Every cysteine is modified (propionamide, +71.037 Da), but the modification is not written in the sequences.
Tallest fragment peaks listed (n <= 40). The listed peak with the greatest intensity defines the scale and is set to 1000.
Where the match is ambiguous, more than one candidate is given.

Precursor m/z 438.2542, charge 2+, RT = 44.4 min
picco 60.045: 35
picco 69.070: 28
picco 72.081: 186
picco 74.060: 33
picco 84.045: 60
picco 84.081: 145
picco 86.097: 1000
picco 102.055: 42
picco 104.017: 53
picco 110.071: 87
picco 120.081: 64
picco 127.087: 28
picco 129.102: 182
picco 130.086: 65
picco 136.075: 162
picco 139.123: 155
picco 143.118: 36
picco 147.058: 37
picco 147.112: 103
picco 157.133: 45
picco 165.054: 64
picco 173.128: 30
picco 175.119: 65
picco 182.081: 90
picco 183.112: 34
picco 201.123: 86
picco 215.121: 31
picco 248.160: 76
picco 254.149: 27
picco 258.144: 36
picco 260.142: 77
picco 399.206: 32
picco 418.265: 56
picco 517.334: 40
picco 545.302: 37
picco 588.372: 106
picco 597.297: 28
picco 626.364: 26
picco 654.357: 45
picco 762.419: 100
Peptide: ICAVGITK
Conf.: 0.99
Not ruled out: nothing close
Molecular formula: C38H70N10O11S
Theoretical neutral mass: 874.4946 Da
Mass error: -0.9 ppm
Explained intensity: 62%
Protein match: Exportin-2 (CSE1L, P55060)
Neutral mass: 874.494 Da
Order taken from the database: G5-I6
Interpreted peaks:
86.097 → Imm-L/I
72.081 → Imm-V
129.102 → y1-H2O
84.081 → Imm-K-NH3
588.372 → y6
147.112 → y1
762.419 → y7
201.123 → y4-NH3(2+)
260.142 → a2
248.160 → y2
130.086 → y1-NH3
418.265 → y4
517.334 → y5
74.060 → Imm-T

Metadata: The sample comes from Homo sapiens. Conditions of this sample: strain: SH-SY5Y; material: cell lysate tryptic digest (pooled, untreated cells); treatment: none (unconverted control digest); dose: none. Protease for the digest: trypsin. Run on Q Exactive.